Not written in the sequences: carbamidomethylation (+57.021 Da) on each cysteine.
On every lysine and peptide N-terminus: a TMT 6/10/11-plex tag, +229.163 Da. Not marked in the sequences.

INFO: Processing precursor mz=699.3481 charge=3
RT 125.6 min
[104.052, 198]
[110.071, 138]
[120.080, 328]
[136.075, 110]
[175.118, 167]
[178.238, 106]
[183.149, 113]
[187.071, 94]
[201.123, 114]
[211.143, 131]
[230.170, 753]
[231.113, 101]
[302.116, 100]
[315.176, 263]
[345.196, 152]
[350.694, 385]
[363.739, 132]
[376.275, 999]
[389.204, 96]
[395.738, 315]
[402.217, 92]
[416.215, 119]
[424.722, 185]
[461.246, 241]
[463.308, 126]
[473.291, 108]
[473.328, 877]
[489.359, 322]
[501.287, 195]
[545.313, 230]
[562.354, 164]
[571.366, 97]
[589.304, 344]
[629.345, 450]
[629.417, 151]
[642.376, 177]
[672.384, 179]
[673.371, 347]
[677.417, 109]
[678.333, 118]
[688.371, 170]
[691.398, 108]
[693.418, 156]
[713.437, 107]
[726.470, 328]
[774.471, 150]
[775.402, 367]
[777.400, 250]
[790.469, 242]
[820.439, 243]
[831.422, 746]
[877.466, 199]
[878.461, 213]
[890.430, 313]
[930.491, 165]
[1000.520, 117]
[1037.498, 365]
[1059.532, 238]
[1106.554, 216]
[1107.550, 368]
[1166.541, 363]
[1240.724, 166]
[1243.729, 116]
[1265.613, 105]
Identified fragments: whole tag at 230.170, b6 at 831.422, b4 at 629.345, y7 at 775.402, y9 at 1037.498, y10 at 1166.541, y5 at 589.304, immonium F at 120.080, y8 at 890.430, y4 at 461.246, b8 at 1059.532, immonium M at 104.052, b3 at 501.287, y6 at 688.371, y1 at 175.118, b7 at 930.491, b1 at 345.196, a3 at 473.291, y11 at 1265.613, b2 at 402.217
Candidate peptides:
  N[Deamidated]GVQAMVEFDSVQSAQR - 99%
PTMs: deamidation on N1
Calculated mass: 2095.0207 Da
Error: +0.8 ppm
Matched intensity: 38%
Protein match: RRM domain-containing protein (HNRNPL, A0ABI8AAC1)
Species: Felis catus
Order not fixed by the main ion series: A5-M6, S14-Q16

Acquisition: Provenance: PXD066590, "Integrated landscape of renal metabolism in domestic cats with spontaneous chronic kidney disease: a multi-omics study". Biological source: Felis catus. The sample: material: kidney cortex. Enzyme used for proteolysis: trypsin. Measurements were performed with Orbitrap Fusion Lumos as the instrument.